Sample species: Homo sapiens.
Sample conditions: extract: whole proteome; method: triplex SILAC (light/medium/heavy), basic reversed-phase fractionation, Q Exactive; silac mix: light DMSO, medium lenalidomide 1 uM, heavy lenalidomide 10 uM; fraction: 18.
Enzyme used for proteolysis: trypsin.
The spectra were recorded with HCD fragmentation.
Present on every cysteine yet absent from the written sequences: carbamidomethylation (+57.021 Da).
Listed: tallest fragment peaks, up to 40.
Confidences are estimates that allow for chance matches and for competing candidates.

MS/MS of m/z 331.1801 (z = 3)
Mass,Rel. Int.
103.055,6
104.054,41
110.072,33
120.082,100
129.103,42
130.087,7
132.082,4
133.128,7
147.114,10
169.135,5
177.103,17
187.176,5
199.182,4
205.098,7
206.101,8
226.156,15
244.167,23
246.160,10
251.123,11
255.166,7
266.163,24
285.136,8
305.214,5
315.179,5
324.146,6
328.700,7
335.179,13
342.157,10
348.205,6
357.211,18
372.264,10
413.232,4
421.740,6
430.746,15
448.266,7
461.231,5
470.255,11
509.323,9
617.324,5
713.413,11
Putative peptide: MFGFHKPK
Probability: 99%
Formula: C48H70N12O9S
Backbone bonds with an ion: 7 of 7
Protein: SIN3-HDAC complex-associated factor (SINHCAF, Q9NP50)
Location: 1-8
Stretches of unproven order: none
What each peak is: imm(M) at 104.054, imm(H) at 110.072, imm(F) at 120.082, y1-H2O at 129.103, y1-NH3 at 130.087, y1 at 147.114, internal-FG-CO at 177.103, internal-FG at 205.098, y2-H2O at 226.156, y2 at 244.167, a2 at 251.123, y4++ at 255.166, internal-HK at 266.163, internal-FH at 285.136, y5++ at 328.700, internal-GFH at 342.157, y6++ at 357.211, y3 at 372.264, internal-FHK at 413.232, y7++ at 430.746, internal-GFHK at 470.255, y4 at 509.323, y6 at 713.413